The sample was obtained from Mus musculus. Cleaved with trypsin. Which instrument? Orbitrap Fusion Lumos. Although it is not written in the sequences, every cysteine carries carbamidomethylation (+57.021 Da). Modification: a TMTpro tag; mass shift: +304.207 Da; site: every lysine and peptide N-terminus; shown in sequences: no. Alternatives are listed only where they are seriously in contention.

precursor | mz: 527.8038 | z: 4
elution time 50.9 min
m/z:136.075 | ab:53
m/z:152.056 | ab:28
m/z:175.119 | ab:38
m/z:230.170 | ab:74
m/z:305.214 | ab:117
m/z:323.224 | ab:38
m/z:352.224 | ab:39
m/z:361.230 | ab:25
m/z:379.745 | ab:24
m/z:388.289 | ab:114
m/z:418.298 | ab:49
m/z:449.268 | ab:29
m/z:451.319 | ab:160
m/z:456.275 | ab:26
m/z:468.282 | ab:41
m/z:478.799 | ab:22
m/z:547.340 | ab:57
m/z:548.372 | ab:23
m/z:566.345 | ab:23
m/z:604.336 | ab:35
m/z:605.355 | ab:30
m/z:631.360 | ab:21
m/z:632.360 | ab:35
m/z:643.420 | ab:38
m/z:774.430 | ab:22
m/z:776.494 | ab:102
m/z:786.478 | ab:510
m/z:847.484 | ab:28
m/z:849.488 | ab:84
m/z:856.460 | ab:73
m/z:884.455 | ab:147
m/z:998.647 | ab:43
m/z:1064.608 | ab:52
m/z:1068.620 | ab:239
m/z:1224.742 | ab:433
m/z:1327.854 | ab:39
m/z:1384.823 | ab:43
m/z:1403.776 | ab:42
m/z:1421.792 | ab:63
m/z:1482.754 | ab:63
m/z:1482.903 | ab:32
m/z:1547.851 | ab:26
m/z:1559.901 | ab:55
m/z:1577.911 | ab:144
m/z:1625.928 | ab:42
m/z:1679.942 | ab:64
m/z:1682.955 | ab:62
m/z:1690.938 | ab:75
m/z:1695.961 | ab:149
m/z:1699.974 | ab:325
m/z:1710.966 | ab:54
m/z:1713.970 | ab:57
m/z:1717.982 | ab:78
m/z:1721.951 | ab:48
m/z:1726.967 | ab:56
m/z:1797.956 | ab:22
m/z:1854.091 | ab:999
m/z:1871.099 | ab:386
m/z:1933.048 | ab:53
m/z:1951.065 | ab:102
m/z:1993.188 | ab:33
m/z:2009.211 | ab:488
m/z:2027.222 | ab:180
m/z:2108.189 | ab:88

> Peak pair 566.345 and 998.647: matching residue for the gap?
It works out to 432.302, which fits lysine (K) with a TMTpro tag (residue mass 432.302).

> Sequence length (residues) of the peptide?
9 residues.

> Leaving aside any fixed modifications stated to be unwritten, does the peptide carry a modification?
Yes, this peptide carries phosphorylation on T4.

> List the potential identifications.
1) LERT[+79.9663]PEKDK - near certain, 99%

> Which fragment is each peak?
m/z 451.319: y(1)
m/z 566.345: y(2)
m/z 998.647: y(3)
m/z 1224.742: y(5)
m/z 418.298: b(1)
m/z 547.340: b(2)
m/z 352.224: b(3)++
m/z 884.455: b(4)
m/z 786.478: b(4)-H3PO4
m/z 1559.901: b(8)-H3PO4
m/z 856.460: a(4)
m/z 2108.189: p
m/z 774.430: PEKD internal
m/z 305.214: tag ion

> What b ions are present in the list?
b1, b2, b3 and b4.

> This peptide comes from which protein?
E3 ubiquitin-protein ligase RBBP6 (Rbbp6, P97868), residues 1191 to 1199.

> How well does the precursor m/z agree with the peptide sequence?
By calculation the m/z is 527.8038, which means an error of 0.0 ppm.

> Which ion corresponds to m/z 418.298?
m/z 418.298 = b(1); the first residue (L), charge 1+.